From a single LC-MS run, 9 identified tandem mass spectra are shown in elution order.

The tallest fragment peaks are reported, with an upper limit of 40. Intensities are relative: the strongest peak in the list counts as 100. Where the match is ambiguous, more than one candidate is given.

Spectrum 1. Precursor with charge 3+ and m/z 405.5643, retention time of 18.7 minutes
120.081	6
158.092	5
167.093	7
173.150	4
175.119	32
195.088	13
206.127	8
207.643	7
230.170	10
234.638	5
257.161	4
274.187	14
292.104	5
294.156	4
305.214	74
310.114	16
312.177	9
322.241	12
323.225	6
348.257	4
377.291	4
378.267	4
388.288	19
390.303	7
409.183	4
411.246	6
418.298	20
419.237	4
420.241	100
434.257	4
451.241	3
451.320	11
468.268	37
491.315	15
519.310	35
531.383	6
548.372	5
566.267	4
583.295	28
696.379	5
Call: [+304.2071]-DVLDGHVR
ID confidence: 0.99
Modified residues: a TMTpro tag on the N-terminus
Formula: C46[13C]7H88N14[15N]2O16
Precursor mass error: -2.4 ppm
Matched intensity: 74%
Peak annotations:
120.081	6	?
158.092	5	y1-NH3
167.093	7	int(GH-CO)
173.150	4	?
175.119	32	y1
195.088	13	int(GH)
206.127	8	y3^2
207.643	7	?
230.170	10	?
234.638	5	y4^2
257.161	4	y2-NH3
274.187	14	y2
292.104	5	?
294.156	4	int(GHV)
305.214	74	whole tag
310.114	16	int(DGH)
312.177	9	?
322.241	12	?
323.225	6	?
348.257	4	?
377.291	4	?
378.267	4	?
388.288	19	?
390.303	7	?
409.183	4	int(DGHV)
411.246	6	y3
418.298	20	?
419.237	4	?
420.241	100	b1
434.257	4	?
451.241	3	y4-NH3
451.320	11	?
468.268	37	y4
491.315	15	a2
519.310	35	b2
531.383	6	?
548.372	5	?
566.267	4	y5-NH3
583.295	28	y5
696.379	5	y6

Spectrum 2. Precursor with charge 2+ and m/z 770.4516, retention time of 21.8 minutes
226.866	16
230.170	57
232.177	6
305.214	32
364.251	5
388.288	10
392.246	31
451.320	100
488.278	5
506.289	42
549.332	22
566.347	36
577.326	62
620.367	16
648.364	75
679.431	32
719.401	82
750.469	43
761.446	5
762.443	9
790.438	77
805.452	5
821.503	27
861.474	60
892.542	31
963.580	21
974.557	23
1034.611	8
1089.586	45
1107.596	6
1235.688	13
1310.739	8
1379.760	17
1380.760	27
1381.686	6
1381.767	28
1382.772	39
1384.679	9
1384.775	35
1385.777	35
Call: [+304.2071]-SNAAAAALDK[+304.2071]
ID confidence: 0.99
Modified residues: a TMTpro tag on the N-terminus and a TMTpro tag on K10
Formula: C54[13C]14H116N14[15N]4O21
Precursor mass error: -1.8 ppm
Matched intensity: 74%
Peak annotations:
226.866	16	?
230.170	57	?
232.177	6	?
305.214	32	whole tag
364.251	5	a1
388.288	10	?
392.246	31	b1
451.320	100	y1
488.278	5	b2-H2O
506.289	42	b2
549.332	22	a3
566.347	36	y2
577.326	62	b3
620.367	16	a4
648.364	75	b4
679.431	32	y3
719.401	82	b5
750.469	43	y4
761.446	5	p-H2O^2
762.443	9	a6
790.438	77	b6
805.452	5	?
821.503	27	y5
861.474	60	b7
892.542	31	y6
963.580	21	y7
974.557	23	b8
1034.611	8	y8
1089.586	45	b9
1107.596	6	?
1235.688	13	?
1310.739	8	?
1379.760	17	?
1380.760	27	?
1381.686	6	?
1381.767	28	?
1382.772	39	?
1384.679	9	?
1384.775	35	?
1385.777	35	?

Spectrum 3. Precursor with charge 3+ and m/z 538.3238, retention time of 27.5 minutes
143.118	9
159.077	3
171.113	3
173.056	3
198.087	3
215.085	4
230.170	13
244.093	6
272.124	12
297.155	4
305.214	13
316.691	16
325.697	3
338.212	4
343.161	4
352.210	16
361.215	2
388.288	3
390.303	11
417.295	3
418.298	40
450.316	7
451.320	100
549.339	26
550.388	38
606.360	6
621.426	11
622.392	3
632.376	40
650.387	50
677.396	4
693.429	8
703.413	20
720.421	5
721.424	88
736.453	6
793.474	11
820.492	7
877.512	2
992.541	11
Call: [+304.2071]-IMTAVGDAVK[+304.2071]
ID confidence: 0.99
Modified residues: a TMTpro tag on the N-terminus and a TMTpro tag on K10
Formula: C59[13C]14H127N13[15N]4O20S
Precursor mass error: -1.2 ppm
Matched intensity: 85%
Peak annotations:
143.118	9	int(AV-CO)
159.077	3	?
171.113	3	int(AV)
173.056	3	int(GD)
198.087	3	?
215.085	4	?
230.170	13	?
244.093	6	int(GDA)
272.124	12	int(VGD)
297.155	4	?
305.214	13	whole tag
316.691	16	?
325.697	3	?
338.212	4	?
343.161	4	int(AVGD)
352.210	16	?
361.215	2	?
388.288	3	?
390.303	11	a1
417.295	3	?
418.298	40	b1
450.316	7	?
451.320	100	y1
549.339	26	b2
550.388	38	y2
606.360	6	?
621.426	11	y3
622.392	3	a3
632.376	40	b3-H2O
650.387	50	b3
677.396	4	?
693.429	8	a4
703.413	20	b4-H2O
720.421	5	?
721.424	88	b4
736.453	6	y4
793.474	11	y5
820.492	7	b5
877.512	2	b6
992.541	11	b7

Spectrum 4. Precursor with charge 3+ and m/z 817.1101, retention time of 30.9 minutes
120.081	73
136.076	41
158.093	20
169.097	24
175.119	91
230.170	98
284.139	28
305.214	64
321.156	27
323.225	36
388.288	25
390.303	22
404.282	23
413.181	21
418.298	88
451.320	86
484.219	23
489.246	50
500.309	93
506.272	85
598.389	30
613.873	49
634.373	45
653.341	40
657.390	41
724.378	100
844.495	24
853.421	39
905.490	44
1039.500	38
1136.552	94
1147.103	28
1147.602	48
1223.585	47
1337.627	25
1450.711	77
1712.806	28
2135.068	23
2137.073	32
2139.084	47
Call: [+304.2071]-K[+304.2071]FDLNSPWEAFPAYR
ID confidence: 0.99
Modified residues: a TMTpro tag on the N-terminus and a TMTpro tag on K1
Formula: C104[13C]14H171N23[15N]4O29
Precursor mass error: -0.1 ppm
Matched intensity: 63%
Peak annotations:
120.081	73	imm F
136.076	41	imm Y
158.093	20	y1-NH3
169.097	24	int(PA)
175.119	91	y1
230.170	98	?
284.139	28	int(PW)
305.214	64	whole tag
321.156	27	y2-NH3
323.225	36	?
388.288	25	?
390.303	22	?
404.282	23	?
413.181	21	int(PWE)
418.298	88	?
451.320	86	?
484.219	23	int(PWEA)
489.246	50	y4-NH3
500.309	93	b3^2
506.272	85	y4
598.389	30	?
613.873	49	b5^2
634.373	45	?
653.341	40	y5
657.390	41	b6^2
724.378	100	y6
844.495	24	?
853.421	39	y7
905.490	44	?
1039.500	38	y8
1136.552	94	y9
1147.103	28	?
1147.602	48	?
1223.585	47	y10
1337.627	25	y11
1450.711	77	y12
1712.806	28	y14
2135.068	23	?
2137.073	32	?
2139.084	47	?

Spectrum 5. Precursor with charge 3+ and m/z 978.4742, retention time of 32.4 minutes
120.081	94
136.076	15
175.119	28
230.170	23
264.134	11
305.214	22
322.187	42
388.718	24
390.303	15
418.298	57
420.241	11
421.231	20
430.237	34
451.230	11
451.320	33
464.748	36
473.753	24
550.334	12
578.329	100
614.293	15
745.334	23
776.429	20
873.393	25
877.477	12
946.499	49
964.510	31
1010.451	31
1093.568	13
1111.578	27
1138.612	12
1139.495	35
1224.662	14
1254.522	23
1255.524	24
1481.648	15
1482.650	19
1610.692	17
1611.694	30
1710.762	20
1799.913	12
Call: [+304.2071]-LC[+57.0215]PTTSFLVENLDEHQMYEFR
ID confidence: 0.99
Modified residues: a TMTpro tag on the N-terminus and carbamidomethylation on C2
Formula: C124[13C]7H198N30[15N]2O40S2
Precursor mass error: -1.8 ppm
Matched intensity: 76%
Peak annotations:
120.081	94	imm F
136.076	15	imm Y
175.119	28	y1
230.170	23	?
264.134	11	?
305.214	22	whole tag
322.187	42	y2
388.718	24	?
390.303	15	a1
418.298	57	b1
420.241	11	?
421.231	20	?
430.237	34	?
451.230	11	y3
451.320	33	?
464.748	36	?
473.753	24	?
550.334	12	a2
578.329	100	b2
614.293	15	y4
745.334	23	y5
776.429	20	b4
873.393	25	y6
877.477	12	b5
946.499	49	b6-H2O
964.510	31	b6
1010.451	31	y7
1093.568	13	b7-H2O
1111.578	27	b7
1138.612	12	?
1139.495	35	y8
1224.662	14	b8
1254.522	23	y9
1255.524	24	y9 isotope
1481.648	15	y11
1482.650	19	y11 isotope
1610.692	17	y12
1611.694	30	y12 isotope
1710.762	20	?
1799.913	12	?

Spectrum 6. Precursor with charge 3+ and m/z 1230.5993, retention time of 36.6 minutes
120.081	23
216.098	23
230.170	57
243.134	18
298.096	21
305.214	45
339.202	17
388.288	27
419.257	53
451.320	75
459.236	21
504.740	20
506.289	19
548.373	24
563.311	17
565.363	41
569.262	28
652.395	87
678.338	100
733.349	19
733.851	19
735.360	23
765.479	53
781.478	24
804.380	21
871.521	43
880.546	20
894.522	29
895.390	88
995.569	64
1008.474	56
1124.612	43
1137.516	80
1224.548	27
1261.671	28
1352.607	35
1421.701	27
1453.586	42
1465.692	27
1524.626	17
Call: [+304.2071]-NSGDGC[+57.0215]LESQLSVFLDEIC[+57.0215]HETELSNK[+304.2071]
ID confidence: 0.99
Modified residues: a TMTpro tag on the N-terminus, carbamidomethylation on C6, carbamidomethylation on C19 and a TMTpro tag on K27
Formula: C143[13C]14H251N37[15N]4O56S2
Precursor mass error: -2.3 ppm
Matched intensity: 73%
Peak annotations:
120.081	23	imm F
216.098	23	int(SQ)
230.170	57	?
243.134	18	int(LE)
298.096	21	int(C[+57.0215]H)
305.214	45	whole tag
339.202	17	?
388.288	27	?
419.257	53	b1
451.320	75	y1
459.236	21	?
504.740	20	?
506.289	19	b2
548.373	24	?
563.311	17	b3
565.363	41	y2
569.262	28	?
652.395	87	y3
678.338	100	b4
733.349	19	?
733.851	19	?
735.360	23	b5
765.479	53	y4
781.478	24	?
804.380	21	?
871.521	43	?
880.546	20	?
894.522	29	y5
895.390	88	b6
995.569	64	y6
1008.474	56	b7
1124.612	43	y7
1137.516	80	b8
1224.548	27	b9
1261.671	28	y8
1352.607	35	b10
1421.701	27	y9
1453.586	42	?
1465.692	27	b11
1524.626	17	?

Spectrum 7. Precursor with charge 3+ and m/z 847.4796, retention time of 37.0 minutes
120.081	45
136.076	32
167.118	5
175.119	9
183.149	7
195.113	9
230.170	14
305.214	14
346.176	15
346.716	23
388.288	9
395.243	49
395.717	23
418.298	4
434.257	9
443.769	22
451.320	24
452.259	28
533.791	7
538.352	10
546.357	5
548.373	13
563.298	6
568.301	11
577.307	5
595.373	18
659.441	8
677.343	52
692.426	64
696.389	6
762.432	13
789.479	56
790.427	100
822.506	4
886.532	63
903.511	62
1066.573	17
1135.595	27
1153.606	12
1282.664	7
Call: [+304.2071]-EENIIYSFLGLAPPPGSK[+304.2071]
ID confidence: 0.99
Modified residues: a TMTpro tag on the N-terminus and a TMTpro tag on K18
Formula: C106[13C]14H188N22[15N]4O33
Precursor mass error: -0.5 ppm
Matched intensity: 81%
Peak annotations:
120.081	45	imm F
136.076	32	imm Y
167.118	5	int(PP-CO)
175.119	9	?
183.149	7	?
195.113	9	int(PP)
230.170	14	?
305.214	14	whole tag
346.176	15	?
346.716	23	y4^2
388.288	9	?
395.243	49	y5^2
395.717	23	?
418.298	4	?
434.257	9	b1
443.769	22	y6^2
451.320	24	y1
452.259	28	?
533.791	7	?
538.352	10	y2
546.357	5	?
548.373	13	?
563.298	6	b2
568.301	11	?
577.307	5	?
595.373	18	y3
659.441	8	?
677.343	52	b3
692.426	64	y4
696.389	6	?
762.432	13	a4
789.479	56	y5
790.427	100	b4
822.506	4	?
886.532	63	y6
903.511	62	b5
1066.573	17	b6
1135.595	27	b7-H2O
1153.606	12	b7
1282.664	7	b8-H2O

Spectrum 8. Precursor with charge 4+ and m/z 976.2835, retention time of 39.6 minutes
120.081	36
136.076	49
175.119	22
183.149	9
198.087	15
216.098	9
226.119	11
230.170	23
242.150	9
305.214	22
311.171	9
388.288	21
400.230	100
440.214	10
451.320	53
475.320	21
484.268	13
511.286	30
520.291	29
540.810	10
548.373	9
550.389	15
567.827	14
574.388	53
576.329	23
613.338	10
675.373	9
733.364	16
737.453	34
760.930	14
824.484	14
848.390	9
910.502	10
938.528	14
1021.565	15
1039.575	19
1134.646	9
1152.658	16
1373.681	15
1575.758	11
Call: [+304.2071]-AVVYSNTIQSIMAIVK[+304.2071]AMGNLQIDFADPQR
ID confidence: 0.90
Modified residues: a TMTpro tag on the N-terminus and a TMTpro tag on K16
Formula: C161[13C]14H287N41[15N]4O50S2
Precursor mass error: -1.1 ppm
Matched intensity: 63%
Peak annotations:
120.081	36	imm F
136.076	49	imm Y
175.119	22	y1
183.149	9	?
198.087	15	int(NT-H2O)
216.098	9	int(NT)
226.119	11	int(PQ)
230.170	23	?
242.150	9	int(IQ)
305.214	22	whole tag
311.171	9	?
388.288	21	?
400.230	100	y3
440.214	10	?
451.320	53	?
475.320	21	b2
484.268	13	?
511.286	30	?
520.291	29	?
540.810	10	?
548.373	9	?
550.389	15	?
567.827	14	?
574.388	53	b3
576.329	23	?
613.338	10	?
675.373	9	?
733.364	16	y6
737.453	34	b4
760.930	14	?
824.484	14	b5
848.390	9	y7
910.502	10	?
938.528	14	b6
1021.565	15	b7-H2O
1039.575	19	b7
1134.646	9	b8-H2O
1152.658	16	b8
1373.681	15	y12
1575.758	11	y14

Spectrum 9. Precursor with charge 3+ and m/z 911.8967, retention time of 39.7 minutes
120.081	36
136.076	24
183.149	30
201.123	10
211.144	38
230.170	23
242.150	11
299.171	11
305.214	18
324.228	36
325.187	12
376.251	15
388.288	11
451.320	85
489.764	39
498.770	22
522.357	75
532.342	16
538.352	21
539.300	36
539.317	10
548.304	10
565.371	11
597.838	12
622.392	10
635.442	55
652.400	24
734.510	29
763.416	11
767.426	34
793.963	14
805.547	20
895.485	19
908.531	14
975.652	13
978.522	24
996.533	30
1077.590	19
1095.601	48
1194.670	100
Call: [+304.2071]-AYLDQTVVPILLQGLAVLAK[+304.2071]
ID confidence: 0.99
Modified residues: a TMTpro tag on the N-terminus and a TMTpro tag on K20
Formula: C116[13C]14H219N25[15N]4O33
Precursor mass error: -0.7 ppm
Matched intensity: 74%
Peak annotations:
120.081	36	?
136.076	24	imm Y
183.149	30	int(PI-CO)
201.123	10	int(TV)
211.144	38	int(PI)
230.170	23	?
242.150	11	int(LQ)
299.171	11	int(LQG)
305.214	18	whole tag
324.228	36	int(PIL)
325.187	12	?
376.251	15	b1
388.288	11	?
451.320	85	y1
489.764	39	?
498.770	22	?
522.357	75	y2
532.342	16	?
538.352	21	?
539.300	36	?
539.317	10	b2
548.304	10	?
565.371	11	int(PILLQ)
597.838	12	?
622.392	10	int(PILLQG)
635.442	55	y3
652.400	24	b3
734.510	29	y4
763.416	11	?
767.426	34	b4
793.963	14	?
805.547	20	y5
895.485	19	b5
908.531	14	?
975.652	13	y7
978.522	24	b6-H2O
996.533	30	b6
1077.590	19	b7-H2O
1095.601	48	b7
1194.670	100	b8

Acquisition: Organism: Mus musculus. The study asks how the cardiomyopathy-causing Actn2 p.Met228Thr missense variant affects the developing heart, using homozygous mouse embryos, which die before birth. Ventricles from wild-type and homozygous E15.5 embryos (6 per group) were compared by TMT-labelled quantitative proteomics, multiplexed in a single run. Sample conditions: strain: C57BL/6J; material: embryonic heart ventricle; time: embryonic day 15.5; multiplexed genotypes: wild type and homozygous Actn2 p.Met228Thr (6 each). Proteolysis: trypsin. Instrument: Q Exactive HF.